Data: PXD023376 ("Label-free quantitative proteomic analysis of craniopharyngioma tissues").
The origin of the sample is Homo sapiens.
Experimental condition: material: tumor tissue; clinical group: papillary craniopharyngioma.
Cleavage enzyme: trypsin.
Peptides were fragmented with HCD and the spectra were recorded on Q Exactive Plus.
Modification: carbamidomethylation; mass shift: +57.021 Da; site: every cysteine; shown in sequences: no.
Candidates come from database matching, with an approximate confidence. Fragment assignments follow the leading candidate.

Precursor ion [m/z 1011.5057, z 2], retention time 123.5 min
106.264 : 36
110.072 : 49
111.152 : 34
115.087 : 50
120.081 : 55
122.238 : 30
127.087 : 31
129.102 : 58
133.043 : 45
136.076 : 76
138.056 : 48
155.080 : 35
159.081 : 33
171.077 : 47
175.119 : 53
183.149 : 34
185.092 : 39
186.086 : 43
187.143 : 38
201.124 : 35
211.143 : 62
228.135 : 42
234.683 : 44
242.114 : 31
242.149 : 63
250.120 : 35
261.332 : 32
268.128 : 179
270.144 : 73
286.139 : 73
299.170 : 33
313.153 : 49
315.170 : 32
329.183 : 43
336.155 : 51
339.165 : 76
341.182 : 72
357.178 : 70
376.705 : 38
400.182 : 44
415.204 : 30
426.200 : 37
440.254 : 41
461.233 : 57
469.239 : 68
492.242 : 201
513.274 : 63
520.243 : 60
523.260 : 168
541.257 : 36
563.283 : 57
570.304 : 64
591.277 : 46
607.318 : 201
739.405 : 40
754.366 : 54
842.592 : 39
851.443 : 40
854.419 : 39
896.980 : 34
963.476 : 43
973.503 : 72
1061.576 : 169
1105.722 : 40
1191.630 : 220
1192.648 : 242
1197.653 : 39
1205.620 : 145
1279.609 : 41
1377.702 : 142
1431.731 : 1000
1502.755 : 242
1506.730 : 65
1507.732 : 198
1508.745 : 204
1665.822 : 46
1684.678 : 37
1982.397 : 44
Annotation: {"175.12": "y1", "607.32": "y5", "851.44": "y7", "1061.58": "y9", "1205.62": "y11", "1431.73": "y13", "1502.76": "y14", "1665.82": "y15", "185.09": "b2", "286.14": "b3", "357.18": "b4", "520.24": "b5", "591.28": "b6", "268.13": "b3-H2O", "339.17": "b4-H2O", "329.18": "a4", "492.24": "a5", "563.28": "a6", "242.11": "internal-GSP", "336.16": "internal-TAY", "136.08": "Y immonium"}
Leading candidate: PSTAYAPEGSPILMPAYTR
Assignment confidence: firm, 99%
Intensity explained: 45%
Species: Homo sapiens
Order not fixed by the main ion series: P1-S2, P7-E8, G9-S10, P11-I12, L13-M14, P15-T18